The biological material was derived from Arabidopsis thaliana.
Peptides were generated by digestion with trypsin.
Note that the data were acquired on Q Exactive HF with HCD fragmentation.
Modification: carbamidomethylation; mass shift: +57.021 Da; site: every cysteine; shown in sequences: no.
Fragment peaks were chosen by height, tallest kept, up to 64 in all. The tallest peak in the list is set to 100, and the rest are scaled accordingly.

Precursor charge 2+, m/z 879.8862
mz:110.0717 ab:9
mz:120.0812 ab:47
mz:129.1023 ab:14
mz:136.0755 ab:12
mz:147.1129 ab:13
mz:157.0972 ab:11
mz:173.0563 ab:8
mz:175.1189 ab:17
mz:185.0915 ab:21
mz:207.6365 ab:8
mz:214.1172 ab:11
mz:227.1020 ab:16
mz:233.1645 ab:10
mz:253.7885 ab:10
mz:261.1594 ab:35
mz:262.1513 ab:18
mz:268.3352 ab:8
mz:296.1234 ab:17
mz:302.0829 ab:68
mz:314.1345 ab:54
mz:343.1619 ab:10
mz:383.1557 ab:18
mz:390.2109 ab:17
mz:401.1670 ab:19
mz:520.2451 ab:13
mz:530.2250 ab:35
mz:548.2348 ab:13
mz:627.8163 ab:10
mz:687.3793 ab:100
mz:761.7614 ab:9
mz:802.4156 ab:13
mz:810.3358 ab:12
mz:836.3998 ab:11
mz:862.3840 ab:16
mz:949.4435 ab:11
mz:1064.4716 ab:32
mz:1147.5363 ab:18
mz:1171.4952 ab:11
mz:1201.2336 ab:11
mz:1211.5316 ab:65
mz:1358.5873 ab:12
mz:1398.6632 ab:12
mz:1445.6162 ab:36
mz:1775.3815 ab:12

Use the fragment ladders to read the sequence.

Neutral mass 1757.758 Da (precursor m/z 879.8862, 2+).

y-ion series, C-terminus onward, starting at 19.018 (water plus a proton):
y1 175.1189: +156.1011 = R
y2 262.1513: +87.0324 = S
y3 390.2109: +128.0596 = Q
y? 687.3793: +297.1684 = residues not identified by this step
y? 802.4156: +115.0363 = D
y? 949.4435: +147.0279 = M(+15.99)
y? 1064.4716: +115.0281 = D
y? 1211.5316: +147.0600 = F
y? 1358.5873: +147.0557 = F
y? 1445.6162: +87.0289 = S
Delta (MH+ - last y): 313.15 = residues not identified by this step

b ladder, read from the N-terminal end, beginning with a proton (1.007):
b2 185.0915: +184.0842 = a gap (could be P + S, in either order)
b3 314.1345: +129.0430 = E
b4 401.1670: +87.0325 = S
b5 548.2348: +147.0678 = F
b7 810.3358: +262.1010 = a gap (could be D + F, in either order)

Sequence with mass gaps: [gap 184.0842]ESFFDM[+15.9949]D[gap 297.1684]QSR.

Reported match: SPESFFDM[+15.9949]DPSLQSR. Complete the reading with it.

Gap 184.0842 -> SP (184.085)
Gap 297.1684 -> PSL (297.169)
Whole peptide: calculated 1757.757 Da, measured 1757.758.

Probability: 99%
Ions assigned: [(120.0812, "imm. F"), (157.0972, "a2"), (175.1189, "y1"), (185.0915, "b2"), (227.1020, "int PE"), (262.1513, "y2"), (296.1234, "b3-H2O"), (314.1345, "b3"), (383.1557, "b4-H2O"), (390.2109, "y3"), (401.1670, "b4"), (530.2250, "b5-H2O"), (548.2348, "b5"), (687.3793, "y6"), (802.4156, "y7"), (810.3358, "b7"), (949.4435, "y8"), (1064.4716, "y9"), (1147.5363, "y10-CH4SO"), (1211.5316, "y10"), (1358.5873, "y11"), (1445.6162, "y12")]